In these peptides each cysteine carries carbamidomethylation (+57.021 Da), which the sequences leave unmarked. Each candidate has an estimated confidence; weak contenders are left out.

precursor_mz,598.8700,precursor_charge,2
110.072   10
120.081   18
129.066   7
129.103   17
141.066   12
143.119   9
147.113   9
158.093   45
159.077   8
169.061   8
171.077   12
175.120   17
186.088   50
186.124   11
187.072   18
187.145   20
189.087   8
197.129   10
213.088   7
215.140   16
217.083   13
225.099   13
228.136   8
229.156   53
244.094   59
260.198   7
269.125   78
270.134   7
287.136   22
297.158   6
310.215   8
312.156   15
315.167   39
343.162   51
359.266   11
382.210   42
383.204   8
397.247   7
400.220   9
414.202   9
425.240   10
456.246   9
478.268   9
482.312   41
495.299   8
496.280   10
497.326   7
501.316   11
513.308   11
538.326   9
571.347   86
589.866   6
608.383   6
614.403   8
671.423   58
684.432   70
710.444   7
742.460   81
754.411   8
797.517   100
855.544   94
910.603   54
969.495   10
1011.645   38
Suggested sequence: NATLLLPDVIK
Posterior probability: 99%
Modified residues: none | Molecular formula: C55H97N13O16 | Precursor mass error: +6.5 ppm | Matched intensity: 51% | Cleavages seen: 8 of 10 | Protein: TBC1 domain family member 9 (TBC1D9, Q6ZT07) | Location: 212-222 | Taxon: Homo sapiens | Neutral mass: 1195.725 Da | Stretches of unproven order: N1-A2, P7-D8
Fragment matches:
147.113	y1
260.198	y2
359.266	y3
571.347	y5
684.432	y6
797.517	y7
910.603	y8
1011.645	y9
186.088	b2
287.136	b3
400.220	b4
513.308	b5
129.103	y1-H2O
497.326	y9-H2O^2
169.061	b2-NH3
269.125	b3-H2O
382.210	b4-H2O
495.299	b5-H2O
496.280	b5-NH3
608.383	b6-H2O
158.093	a2
589.866	prec-H2O^2
187.145	int(TL-CO)
197.129	int(TL-H2O)
213.088	int(PD)
215.140	int(TL)
312.156	int(PDV)
425.240	int(LPDV)

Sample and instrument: The material is from Homo sapiens. Digestion enzyme: trypsin. These are HCD spectra.